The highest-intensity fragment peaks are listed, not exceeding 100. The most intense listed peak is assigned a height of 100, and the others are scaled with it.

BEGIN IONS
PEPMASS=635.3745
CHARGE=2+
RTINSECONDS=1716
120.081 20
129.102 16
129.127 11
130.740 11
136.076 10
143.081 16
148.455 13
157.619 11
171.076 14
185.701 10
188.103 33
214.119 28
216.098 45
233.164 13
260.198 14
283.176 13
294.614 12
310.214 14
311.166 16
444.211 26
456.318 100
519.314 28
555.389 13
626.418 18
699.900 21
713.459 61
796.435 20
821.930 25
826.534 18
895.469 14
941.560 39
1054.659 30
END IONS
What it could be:
1. NTLDISAVPVLK [near certain, 99%]
Theoretical neutral mass: 1268.7340 Da
Bonds covered: 8 of 11
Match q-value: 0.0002
From protein: 3-deoxy-7-phosphoheptulonate synthase (aroF, A0A4V1GMA9)
Position in protein: 197-208
Species: Eubacterium maltosivorans
Observed mass: 1268.734 Da
Residues whose order the peaks leave open: N1-T2, P9-V10, L11-K12
Fragment annotation: 260.198 [y2]; 456.318 [y4]; 555.389 [y5]; 626.418 [y6]; 713.459 [y7]; 826.534 [y8]; 941.560 [y9]; 1054.659 [y10]; 216.098 [b2]; 444.211 [b4]; 129.102 [y1-H2O]; 519.314 [y10-NH3^2]; 311.166 [b3-H2O]; 796.435 [b8-H2O]; 188.103 [a2]; 310.214 [int. PVL]

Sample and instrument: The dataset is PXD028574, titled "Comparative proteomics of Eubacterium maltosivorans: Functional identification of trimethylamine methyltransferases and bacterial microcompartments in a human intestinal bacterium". Sample species: Eubacterium maltosivorans. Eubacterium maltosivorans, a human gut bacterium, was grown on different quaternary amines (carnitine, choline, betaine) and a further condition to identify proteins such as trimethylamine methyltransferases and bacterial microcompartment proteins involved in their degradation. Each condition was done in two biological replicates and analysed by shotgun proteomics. Experimental condition: material: cells; medium: basal medium with 2.5 g/L peptone and 2.5 g/L yeast extract; time: late exponential phase. Cleaved with trypsin. Acquired on Orbitrap Exploris 480 with HCD.